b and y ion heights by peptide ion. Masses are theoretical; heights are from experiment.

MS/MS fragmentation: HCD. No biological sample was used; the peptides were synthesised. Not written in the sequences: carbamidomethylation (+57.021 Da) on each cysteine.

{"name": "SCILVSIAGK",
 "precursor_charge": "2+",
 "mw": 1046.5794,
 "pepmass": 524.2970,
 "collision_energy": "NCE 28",
 "m_z": [147.113, 204.134, 248.070, 275.171, 361.154, 388.255, 400.766, 474.238, 475.287, 480.781, 573.307, 574.356, 687.440, 800.524],
 "I": [6, 7, 100, 13, 37, 6, 2, 12, 31, 8, 3, 48, 97, 94],
 "ann": ["y1", "y2", "b2", "y3", "b3", "y4", "y8 2+", "b4", "y5", "y9 2+", "b5", "y6", "y7", "y8"]}

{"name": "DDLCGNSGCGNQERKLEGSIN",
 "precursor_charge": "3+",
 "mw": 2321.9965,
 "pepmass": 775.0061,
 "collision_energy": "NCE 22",
 "m_z": [133.061, 231.061, 246.145, 344.145, 390.198, 458.764, 504.176, 519.241, 523.285, 561.197, 587.315, 644.336, 672.847, 675.240, 752.862, 762.272, 781.373, 824.889, 881.910, 902.889, 910.421, 967.410, 979.324, 990.437, 995.921, 1039.437, 1046.979, 1095.979],
 "I": [15, 10, 2, 22, 1, 1, 15, 1, 1, 3, 1, 1, 4, 3, 3, 4, 21, 24, 15, 3, 100, 2, 1, 72, 1, 3, 7, 11],
 "ann": ["y1", "b2", "y2", "b3", "y4", "y8 2+", "b4", "y5", "y9 2+", "b5", "y10 2+", "y11 2+", "y12 2+", "b6", "y13 2+", "b7", "y14 2+", "y15 2+", "y16 2+", "b16 2+", "y17 2+", "b17 2+", "b9", "y18 2+", "b18 2+", "b19 2+", "y19 2+", "b20 2+"]}

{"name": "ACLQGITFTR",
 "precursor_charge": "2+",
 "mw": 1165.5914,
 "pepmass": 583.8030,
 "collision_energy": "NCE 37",
 "m_z": [175.119, 232.075, 276.167, 345.159, 411.727, 423.235, 468.269, 524.283, 530.239, 548.284, 637.367, 694.388, 822.447, 935.531, 1095.562],
 "I": [19, 86, 7, 10, 1, 11, 1, 35, 2, 1, 11, 100, 71, 63, 1],
 "ann": ["y1", "b2", "y2", "b3", "y7 2+", "y3", "y8 2+", "y4", "b5", "y9 2+", "y5", "y6", "y7", "y8", "y9"]}

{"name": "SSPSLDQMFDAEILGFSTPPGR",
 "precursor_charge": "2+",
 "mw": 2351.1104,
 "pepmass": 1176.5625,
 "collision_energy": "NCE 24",
 "m_z": [426.246, 527.294, 614.326, 761.394, 818.416, 846.366, 931.500, 1044.584, 1089.530, 1173.626, 1244.663, 1308.541, 1359.690, 1506.759, 1534.709, 1637.799],
 "I": [100, 22, 28, 15, 65, 16, 41, 12, 71, 21, 20, 14, 23, 31, 15, 22],
 "ann": ["y4", "y5", "y6", "y7", "y8", "b8", "y9", "y10", "y20 2+", "y11", "y12", "b12", "y13", "y14", "b14", "y15"]}

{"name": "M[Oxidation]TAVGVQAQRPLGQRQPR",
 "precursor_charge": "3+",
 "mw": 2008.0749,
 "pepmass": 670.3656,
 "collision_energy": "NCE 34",
 "m_z": [175.119, 249.090, 272.172, 320.127, 400.230, 419.196, 476.278, 554.328, 618.358, 653.876, 717.905, 767.440, 795.950, 845.485, 881.003, 931.527, 951.548],
 "I": [5, 41, 4, 13, 4, 2, 8, 3, 3, 9, 39, 18, 100, 52, 56, 18, 3],
 "ann": ["y1", "b2", "y2", "b3", "y3", "b4", "y8 2+", "y9 2+", "y10 2+", "y11 2+", "y12 2+", "y13 2+", "y14 2+", "y15 2+", "y16 2+", "y17 2+", "y8"]}

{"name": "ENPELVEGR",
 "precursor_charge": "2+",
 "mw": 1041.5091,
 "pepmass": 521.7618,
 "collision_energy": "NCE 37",
 "m_z": [175.119, 230.629, 232.140, 244.093, 287.171, 341.146, 361.183, 400.219, 460.251, 573.336, 702.378, 799.431, 913.474],
 "I": [13, 1, 54, 16, 1, 2, 40, 41, 63, 100, 51, 75, 1],
 "ann": ["y1", "y4 2+", "y2", "b2", "y5 2+", "b3", "y3", "y7 2+", "y4", "y5", "y6", "y7", "y8"]}

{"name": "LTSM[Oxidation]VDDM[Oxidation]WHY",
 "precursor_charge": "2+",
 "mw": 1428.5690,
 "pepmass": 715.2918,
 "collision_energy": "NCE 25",
 "m_z": [182.081, 215.139, 302.171, 319.140, 449.206, 491.192, 505.219, 548.275, 564.710, 608.226, 624.755, 652.255, 658.750, 663.302, 767.282, 778.329, 882.309, 925.364, 981.377, 1111.443, 1128.412, 1215.445, 1316.492],
 "I": [2, 43, 4, 23, 14, 2, 13, 11, 22, 88, 9, 17, 37, 5, 25, 3, 100, 2, 91, 1, 23, 64, 11],
 "ann": ["y1", "b2", "b3", "y2", "b4", "y7 2+", "y3", "b5", "y8 2+", "y9 2+", "b10 2+", "y4", "y10 2+", "b6", "y5", "b7", "y6", "b8", "y7", "b9", "y8", "y9", "y10"]}

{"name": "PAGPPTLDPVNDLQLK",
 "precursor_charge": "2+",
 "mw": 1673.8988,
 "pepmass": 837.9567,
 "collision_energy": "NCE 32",
 "m_z": [147.113, 169.097, 226.119, 260.197, 323.171, 388.255, 501.340, 725.401, 730.409, 749.383, 926.531, 1041.557, 1352.742],
 "I": [40, 15, 35, 25, 10, 15, 15, 93, 19, 36, 100, 31, 37],
 "ann": ["y1", "b2", "b3", "y2", "b4", "y3", "y4", "y13 2+", "y6", "b8", "y8", "y9", "y12"]}

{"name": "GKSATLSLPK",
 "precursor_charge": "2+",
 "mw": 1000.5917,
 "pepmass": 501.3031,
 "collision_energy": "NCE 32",
 "m_z": [147.113, 186.124, 244.166, 273.156, 344.193, 357.250, 444.282, 445.241, 472.792, 557.366, 558.325, 645.357, 658.413, 729.451, 758.441, 816.483, 855.493],
 "I": [9, 75, 93, 10, 5, 10, 14, 1, 7, 9, 3, 4, 21, 25, 9, 100, 1],
 "ann": ["y1", "b2", "y2", "b3", "b4", "y3", "y4", "b5", "y9 2+", "y5", "b6", "b7", "y6", "y7", "b8", "y8", "b9"]}

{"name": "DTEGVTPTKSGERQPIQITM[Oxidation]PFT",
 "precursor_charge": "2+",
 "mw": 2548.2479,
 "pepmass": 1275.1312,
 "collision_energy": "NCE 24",
 "m_z": [364.187, 403.146, 502.214, 511.222, 603.262, 612.270, 725.354, 853.412, 912.958, 969.500, 974.004, 1016.490, 1020.024, 1024.528, 1063.549, 1093.542, 1102.573, 1142.068, 1167.094, 1215.602, 1217.618],
 "I": [21, 5, 8, 11, 13, 8, 3, 8, 5, 16, 32, 5, 10, 20, 8, 100, 23, 3, 5, 33, 43],
 "ann": ["y3", "b4", "b5", "y4", "b6", "y5", "y6", "y7", "b17 2+", "b18 2+", "y17 2+", "b10", "b19 2+", "y18 2+", "y9", "b20 2+", "y20 2+", "b21 2+", "y21 2+", "b22 2+", "y22 2+"]}

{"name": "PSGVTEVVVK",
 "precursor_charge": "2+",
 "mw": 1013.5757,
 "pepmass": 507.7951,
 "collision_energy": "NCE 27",
 "m_z": [147.113, 185.092, 242.114, 246.181, 341.182, 345.250, 442.230, 444.318, 571.272, 573.361, 670.341, 674.408, 769.409, 773.477, 830.498, 868.477, 917.530],
 "I": [27, 50, 13, 19, 23, 7, 5, 9, 7, 5, 17, 48, 17, 8, 76, 7, 100],
 "ann": ["y1", "b2", "b3", "y2", "b4", "y3", "b5", "y4", "b6", "y5", "b7", "y6", "b8", "y7", "y8", "b9", "y9"]}

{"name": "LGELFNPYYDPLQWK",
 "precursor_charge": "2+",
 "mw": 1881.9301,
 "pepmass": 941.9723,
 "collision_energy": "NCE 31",
 "m_z": [147.113, 171.113, 300.155, 333.192, 413.239, 461.251, 560.308, 574.335, 605.301, 662.322, 671.388, 674.351, 771.404, 786.414, 934.467, 949.478, 1112.541, 1209.594, 1212.557, 1323.637, 1470.705, 1583.789],
 "I": [3, 17, 68, 19, 14, 11, 5, 3, 6, 1, 100, 5, 1, 15, 1, 12, 8, 67, 1, 16, 6, 1],
 "ann": ["y1", "b2", "b3", "y2", "b4", "y3", "b5", "y4", "y9 2+", "y10 2+", "y5", "b6", "b7", "y6", "b8", "y7", "y8", "y9", "b10", "y10", "y11", "y12"]}

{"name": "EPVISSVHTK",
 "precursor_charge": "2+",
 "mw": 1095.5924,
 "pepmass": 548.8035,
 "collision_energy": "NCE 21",
 "m_z": [147.113, 227.103, 248.160, 326.171, 385.219, 386.222, 435.756, 439.255, 484.282, 484.288, 526.287, 571.320, 658.352, 771.436, 849.446, 870.504, 950.494],
 "I": [5, 3, 12, 5, 9, 15, 25, 6, 18, 18, 1, 26, 100, 33, 2, 14, 2],
 "ann": ["y1", "b2", "y2", "b3", "y3", "y7 2+", "y8 2+", "b4", "y9 2+", "y4", "b5", "y5", "y6", "y7", "b8", "y8", "b9"]}